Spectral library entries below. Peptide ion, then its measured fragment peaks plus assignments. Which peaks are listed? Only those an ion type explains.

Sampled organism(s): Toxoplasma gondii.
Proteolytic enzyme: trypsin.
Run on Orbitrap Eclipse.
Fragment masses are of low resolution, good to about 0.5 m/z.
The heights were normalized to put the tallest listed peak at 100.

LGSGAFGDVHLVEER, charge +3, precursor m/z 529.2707
110.05	23	immonium H
120.11	29	immonium F
143.16	19	a2
171.14	42	b2
175.12	17	y1
304.18	33	y2
433.28	19	y3
441.37	32	y7^2+
462.40	8	b10-18^2+
498.95	13	y8^2+
523.51	15	p-18^3+
532.38	42	y4
592.03	9	y10-18^2+
601.04	100	y10^2+
636.62	29	y11^2+
645.45	52	y5
646.43	20	y5 M+1
665.03	43	y12^2+
699.56	8	y13-18^2+
708.61	50	y13^2+
728.12	34	y14-18^2+
737.10	63	y14^2+
782.51	63	y6
783.49	22	y6 M+1
881.55	19	y7
882.57	10	y7 M+1
996.62	15	y8
1053.67	49	y9
1200.73	18	y10
1201.73	16	y10 M+1
Probability correct: 99%

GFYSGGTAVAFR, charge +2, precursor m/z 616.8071
120.11	20	immonium F
136.04	100	immonium Y
175.17	13	y1
177.12	32	a2
187.15	14	b2-18
205.08	14	b2
322.26	7	y2
368.17	9	b3
393.30	13	y3
455.19	5	b4
474.44	5	y4-18
492.35	13	y4
563.38	13	y5
564.57	6	y5 M+1
607.69	9	p-18^2+
664.42	6	y6
721.47	20	y7
722.50	9	y7 M+1
778.53	59	y8
779.58	18	y8 M+1
840.48	6	b9
847.50	10	y9-18
865.55	74	y9
866.60	45	y9 M+1
1028.65	24	y10
1029.69	10	y10 M+1
Probability correct: 99%

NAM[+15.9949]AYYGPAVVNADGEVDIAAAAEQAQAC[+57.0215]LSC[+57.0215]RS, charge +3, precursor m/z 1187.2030
404.24	33	b4
422.21	32	y3
509.24	59	y4
567.30	62	b5
730.31	42	b6
782.56	87	y6
853.48	95	y7
981.55	90	y8
982.61	49	y8 M+1
1052.65	100	y9
1053.60	37	y9 M+1
1054.57	88	b10
1055.62	35	b10 M+1
1180.77	78	y10
1309.73	47	y11
1380.72	67	y12
1381.75	58	y12 M+1
1451.76	44	y13
1452.85	42	y13 M+1
1593.89	33	y15
Probability correct: 99%

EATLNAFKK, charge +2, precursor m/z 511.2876
86.03	100	immonium L/I
102.04	17	a1
120.15	27	immonium F
129.11	62	y1-18
147.13	20	y1
173.11	30	a2
201.19	28	b2
284.17	15	b3-18
422.27	15	y3
493.49	37	y4
494.40	13	y4 M+1
502.35	66	p-18^2+
607.38	30	y5
608.45	13	y5 M+1
720.52	20	y6
Probability correct: 99%

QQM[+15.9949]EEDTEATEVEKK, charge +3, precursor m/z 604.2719
147.15	30	y1
240.17	74	b2-17
257.18	19	b2
258.20	19	y2-17
275.28	64	y2
367.28	35	y6^2+
386.30	26	y3-18 or b3-18
402.80	25	y7^2+
404.25	29	b3 or y3
430.90	33	b7-18^2+
458.35	19	y8-18^2+
486.32	22	y4-17
503.32	54	y4
516.19	35	b4-17
575.46	20	y10^2+
581.40	21	b10-18^2+
598.50	69	p-18^3+
632.41	72	y5
633.45	34	y5 M+1
640.05	29	y11^2+
695.47	47	b12-18^2+ or y12-18^2+
704.66	18	y12^2+ or b12^2+
733.48	83	y6
734.47	36	y6 M+1
804.52	100	y7
805.43	52	y7 M+1
842.33	25	y14^2+
861.37	24	b7-17
933.66	29	y8
Probability correct: 99%